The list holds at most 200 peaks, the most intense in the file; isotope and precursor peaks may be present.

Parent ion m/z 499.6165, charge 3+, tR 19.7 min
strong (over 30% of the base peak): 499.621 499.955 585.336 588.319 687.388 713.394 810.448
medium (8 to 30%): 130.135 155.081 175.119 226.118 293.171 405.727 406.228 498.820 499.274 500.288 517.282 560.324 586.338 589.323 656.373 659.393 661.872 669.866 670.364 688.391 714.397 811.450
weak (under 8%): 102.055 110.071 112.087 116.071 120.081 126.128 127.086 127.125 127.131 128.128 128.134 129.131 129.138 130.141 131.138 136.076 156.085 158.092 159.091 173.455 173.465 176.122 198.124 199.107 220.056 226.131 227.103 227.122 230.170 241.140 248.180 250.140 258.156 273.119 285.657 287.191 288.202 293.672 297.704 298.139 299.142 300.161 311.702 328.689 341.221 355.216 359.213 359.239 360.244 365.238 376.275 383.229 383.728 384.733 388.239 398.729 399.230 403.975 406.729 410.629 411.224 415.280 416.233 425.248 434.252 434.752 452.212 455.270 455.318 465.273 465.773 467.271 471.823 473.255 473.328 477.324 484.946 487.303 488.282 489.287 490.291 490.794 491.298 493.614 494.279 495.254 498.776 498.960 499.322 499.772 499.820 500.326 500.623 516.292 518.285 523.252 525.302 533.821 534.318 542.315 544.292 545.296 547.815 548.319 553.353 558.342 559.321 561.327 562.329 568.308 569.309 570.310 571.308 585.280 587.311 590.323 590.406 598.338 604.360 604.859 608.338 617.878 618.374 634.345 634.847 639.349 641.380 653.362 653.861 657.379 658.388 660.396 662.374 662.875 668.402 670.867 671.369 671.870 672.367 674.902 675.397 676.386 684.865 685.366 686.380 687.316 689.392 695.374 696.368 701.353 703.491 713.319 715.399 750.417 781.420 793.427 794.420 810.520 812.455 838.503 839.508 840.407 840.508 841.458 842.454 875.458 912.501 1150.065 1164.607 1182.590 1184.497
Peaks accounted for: y1 175.119, y2 288.202, y3 359.239, y4 488.282, y5 585.336, y5++ 293.171, y6 656.373, y6++ 328.689, y7 713.394, y8 810.448, y8++ 405.727, b1 287.191, b2 416.233, b3 517.282, b4 588.319, b5 687.388, b7 841.458, b8 912.501, y1-NH3 158.092, y5-NH3 568.308, y6-NH3 639.349, y7-NH3 696.368, y8-NH3 793.427, b4-H2O 570.310, a2 388.239, a4 560.324, a5 659.393, p-H2O+++ 493.614, internal PG-CO 127.086, internal PG 155.081, internal PE-CO 199.107, internal PGA 226.118, internal PE 227.103, internal APE 298.139, internal PEAL 411.224, internal PGAPE 452.212, internal PGAPEA 523.252, immonium E 102.055, immonium R-NH3 112.087, whole tag 230.170, tag reporter 126.128, tag reporter 127.125, tag reporter 127.131, tag reporter 128.128, tag reporter 128.134, tag reporter 129.131, tag reporter 129.138, tag reporter 130.135, tag reporter 130.141, tag reporter 131.138, internal PG isotope 156.085, y1 isotope 176.122, internal PGA isotope 227.122, y5++ isotope 293.672, internal APE isotope 299.142, y3 isotope 360.244, y8++ isotope 406.228, y8++ 2nd isotope 406.729, y4 isotope 489.287, y4 2nd isotope 490.291, b3 isotope 518.285, a4 isotope 561.327, a4 2nd isotope 562.329, y5-NH3 isotope 569.309, b4-H2O isotope 571.308, y5 isotope 586.338, b4 isotope 589.323, b4 2nd isotope 590.323, y6 isotope 657.379, y6 2nd isotope 658.388, a5 isotope 660.396, b5 isotope 688.391, b5 2nd isotope 689.392, y7 isotope 714.397, y7 2nd isotope 715.399, y8 isotope 811.450, y8 2nd isotope 812.455, b7 isotope 842.454
Sequence: [+229.1629]-GETAVPGAPEALR
Posterior probability: 0.99
Modified residues: a TMT 6/10/11-plex tag on the N-terminus
Formula: C62[13C]4H110N17[15N]O21
Precursor mass error: +5.3 ppm
Backbone bonds with an ion: 12 of 12

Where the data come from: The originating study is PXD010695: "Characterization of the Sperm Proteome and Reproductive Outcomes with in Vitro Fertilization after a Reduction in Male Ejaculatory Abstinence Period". Origin (species): Homo sapiens. The sample: material: sperm from semen; clinical group: normal. Enzymatic digestion was performed using trypsin. Acquired on Orbitrap Fusion with HCD.